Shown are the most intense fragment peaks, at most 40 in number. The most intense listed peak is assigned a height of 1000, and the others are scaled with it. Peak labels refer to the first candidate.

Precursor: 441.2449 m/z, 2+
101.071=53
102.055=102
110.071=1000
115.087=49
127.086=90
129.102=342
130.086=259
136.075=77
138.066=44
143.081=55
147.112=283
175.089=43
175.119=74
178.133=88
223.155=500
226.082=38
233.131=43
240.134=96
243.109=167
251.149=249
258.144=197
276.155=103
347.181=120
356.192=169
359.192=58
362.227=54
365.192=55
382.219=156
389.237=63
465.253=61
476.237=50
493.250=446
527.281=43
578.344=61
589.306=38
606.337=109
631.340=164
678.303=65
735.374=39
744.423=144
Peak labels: 147.11 -> y1 +K; 276.16 -> y2 +E; 389.24 -> y3 +I; 631.34 -> y5 +NQ; 744.42 -> y6 +I; 251.15 -> b2 +HI; 365.19 -> b3 +N; 493.25 -> b4 +Q; 606.34 -> b5 +I; 735.37 -> b6 +E; 129.10 -> y1-H2O; 130.09 -> y1-NH3; 258.14 -> y2-H2O; 347.18 -> b3-H2O; 589.31 -> b5-NH3; 223.16 -> a2; 465.25 -> a4; 243.11 -> int NQ; 356.19 -> int INQ; 101.07 -> imm Q; 102.06 -> imm E; 110.07 -> imm H
Possible identities:
1. HINQIEK (confidence 0.50)
2. HINQLEK (confidence 0.50)
These differ only by I and L, which have the same mass.
Measured neutral mass: 880.475 Da

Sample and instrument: Proteins were digested with trypsin. Data acquired on Q Exactive.